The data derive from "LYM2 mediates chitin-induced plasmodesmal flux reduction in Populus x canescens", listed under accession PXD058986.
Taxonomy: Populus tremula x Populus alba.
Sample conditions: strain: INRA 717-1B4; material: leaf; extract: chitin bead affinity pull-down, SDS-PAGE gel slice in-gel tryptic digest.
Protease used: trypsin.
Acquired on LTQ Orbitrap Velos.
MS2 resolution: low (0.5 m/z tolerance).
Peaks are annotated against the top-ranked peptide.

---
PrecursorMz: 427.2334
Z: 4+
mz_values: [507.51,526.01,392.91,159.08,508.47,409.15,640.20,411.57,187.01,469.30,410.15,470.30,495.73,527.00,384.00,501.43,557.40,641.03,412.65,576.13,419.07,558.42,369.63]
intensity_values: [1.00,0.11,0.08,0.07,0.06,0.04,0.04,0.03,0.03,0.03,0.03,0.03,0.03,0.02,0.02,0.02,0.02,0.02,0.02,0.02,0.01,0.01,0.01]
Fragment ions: 469.30 (y7^2+), 526.01 (y8^2+ +L), 384.00 (y9^3+ +V), 187.01 (b2 +SV), 557.40 (b5 +LQE), 159.08 (a2), 507.51 (b9^2+ or y12^3+)
Proposed sequence: SVLQEVLDEKDKFR
Assignment confidence: 0.90
Elemental formula: C75H124N20O25; Calculated mass: 1704.9046 Da; Mass error: -0.1 ppm; Explained intensity: 73%; Observed mass: 1704.904 Da; Order not shown by the fragments: S1-V2, L3-E5, D8-R14